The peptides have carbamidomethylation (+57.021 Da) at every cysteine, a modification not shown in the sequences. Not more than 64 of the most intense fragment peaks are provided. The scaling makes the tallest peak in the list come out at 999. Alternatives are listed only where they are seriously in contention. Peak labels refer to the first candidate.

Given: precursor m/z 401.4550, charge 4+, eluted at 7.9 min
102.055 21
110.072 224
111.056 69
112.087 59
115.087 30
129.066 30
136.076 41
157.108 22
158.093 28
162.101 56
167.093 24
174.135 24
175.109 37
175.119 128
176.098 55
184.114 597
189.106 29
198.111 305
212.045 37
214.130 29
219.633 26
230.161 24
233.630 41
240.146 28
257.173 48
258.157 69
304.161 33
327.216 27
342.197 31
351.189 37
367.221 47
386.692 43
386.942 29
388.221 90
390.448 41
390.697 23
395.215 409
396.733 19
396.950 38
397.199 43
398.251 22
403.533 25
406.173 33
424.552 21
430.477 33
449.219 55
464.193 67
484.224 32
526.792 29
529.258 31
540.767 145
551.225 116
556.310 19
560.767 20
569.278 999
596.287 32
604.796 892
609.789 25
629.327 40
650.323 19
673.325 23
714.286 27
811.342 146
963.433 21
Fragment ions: 175.119 = y(1) +R, 304.161 = y(2) +E, 464.193 = y(3) +C, 551.225 = y(4) +S, 714.286 = y(5) +Y, 811.342 = y(6) +P, 406.173 = y(6)++, 484.224 = y(7)++ +R, 540.767 = y(8)++ +L, 569.278 = y(9)++ +G, 604.796 = y(10)++ +A, 403.533 = y(10)+++, 673.325 = y(11)++ +H, 449.219 = y(11)+++, 258.157 = b(2) +RT, 395.215 = b(3) +H, 198.111 = b(3)++, 233.630 = b(4)++ +A, 396.733 = b(7)++ +GLR, 526.792 = b(9)++ +PY, 650.323 = b(11)++ +SC, 157.108 = y(1)-H2O, 158.093 = y(1)-NH3, 560.767 = y(9)-NH3++, 596.287 = y(10)-NH3++, 240.146 = b(2)-H2O, 189.106 = b(3)-H2O++, 388.221 = b(7)-NH3++, 230.161 = a(2), 367.221 = a(3), 396.950 = precursor-H2O++++, 397.199 = precursor-NH3++++, 129.066 = int AG, 327.216 = int GLR, 398.251 = int AGLR, 102.055 = Imm-E, 110.072 = Imm-H, 112.087 = Imm-R-NH3, 136.076 = Imm-Y
Proposed sequence: RTHAGLRPYSCER
Match confidence: almost certain
Mods: only the fixed ones
From protein: Zinc finger protein 668 (ZNF668, Q96K58)
Location: 188-200
Neutral mass: 1601.791 Da
Order not fixed by the main ion series: R1-T2

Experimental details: Sample source (organism): Homo sapiens. U2OS cells expressing lysine-deficient tagged SUMO; SUMO conjugates purified, digested, SUMO-modified peptides enriched and analysed unfractionated and in fractions by nanoLC-MS/MS on a Q Exactive HF. Experimental condition: strain: U2OS; material: cells; method: Q Exactive HF; fraction: F6. Proteolysis was carried out with trypsin. Acquired with HCD fragmentation.